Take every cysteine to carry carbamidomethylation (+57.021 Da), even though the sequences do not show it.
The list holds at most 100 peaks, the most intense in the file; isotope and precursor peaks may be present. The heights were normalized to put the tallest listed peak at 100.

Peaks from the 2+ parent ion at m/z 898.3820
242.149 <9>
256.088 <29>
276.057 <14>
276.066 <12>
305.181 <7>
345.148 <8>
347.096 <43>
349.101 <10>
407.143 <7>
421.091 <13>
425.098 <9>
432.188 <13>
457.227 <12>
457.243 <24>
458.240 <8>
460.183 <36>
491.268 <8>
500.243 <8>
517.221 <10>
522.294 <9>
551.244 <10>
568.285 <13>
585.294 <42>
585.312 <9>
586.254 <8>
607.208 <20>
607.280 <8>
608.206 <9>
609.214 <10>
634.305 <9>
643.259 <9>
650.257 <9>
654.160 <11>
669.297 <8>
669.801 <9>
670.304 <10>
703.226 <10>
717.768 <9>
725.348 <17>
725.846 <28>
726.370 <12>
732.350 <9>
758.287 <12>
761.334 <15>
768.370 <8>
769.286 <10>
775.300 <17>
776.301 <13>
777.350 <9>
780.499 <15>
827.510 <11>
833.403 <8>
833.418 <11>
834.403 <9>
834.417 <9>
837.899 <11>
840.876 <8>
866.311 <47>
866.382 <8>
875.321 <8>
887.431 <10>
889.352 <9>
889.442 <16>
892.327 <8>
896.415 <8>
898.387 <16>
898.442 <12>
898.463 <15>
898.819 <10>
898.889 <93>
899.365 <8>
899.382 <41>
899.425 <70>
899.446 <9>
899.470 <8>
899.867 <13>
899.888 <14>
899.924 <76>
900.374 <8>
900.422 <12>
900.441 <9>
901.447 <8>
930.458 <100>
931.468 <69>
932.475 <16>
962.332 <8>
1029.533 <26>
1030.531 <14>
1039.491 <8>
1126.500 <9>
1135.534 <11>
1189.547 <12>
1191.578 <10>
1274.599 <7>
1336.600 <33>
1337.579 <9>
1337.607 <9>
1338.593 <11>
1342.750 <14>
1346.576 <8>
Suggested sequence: DCAIM[Oxidation]CVPTFQFYK
Match confidence: 0.99
Mods: oxidation on M5
Elemental formula: C80H118N18O23S3
Error: -15.9 ppm
Share of listed intensity explained: 37%
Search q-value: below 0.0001
Observed mass: 1794.749 Da
Residues whose order the peaks leave open: T9-F10, F12-K14
Fragment matches: y7 at 930.458; y7 iso1 at 931.468; b7 at 866.311; b3 at 347.096; b4 at 460.183; y10 at 1336.600; y11^2+ iso1 at 725.846; y8 at 1029.533; y3 at 457.243; b5 at 607.208; y11^2+ at 725.348; y7 iso2 at 932.475; precursor^2+ at 898.387; y8 iso1 at 1030.531; a4 at 432.188; y4-17 at 568.285; y7-17^2+ at 457.227; y9 at 1189.547; b2 at 276.066; y6 at 833.418; y6 iso1 at 834.417; y4 at 585.312; b5 iso1 at 608.206; y10 iso1 at 1337.607; b8-64 at 899.365; y13^2+ at 840.876

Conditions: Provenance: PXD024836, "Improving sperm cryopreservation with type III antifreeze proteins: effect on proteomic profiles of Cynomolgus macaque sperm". The sample: organism: Macaca fascicularis; material: sperm. Proteolysis: trypsin. Spectrometer: timsTOF Pro.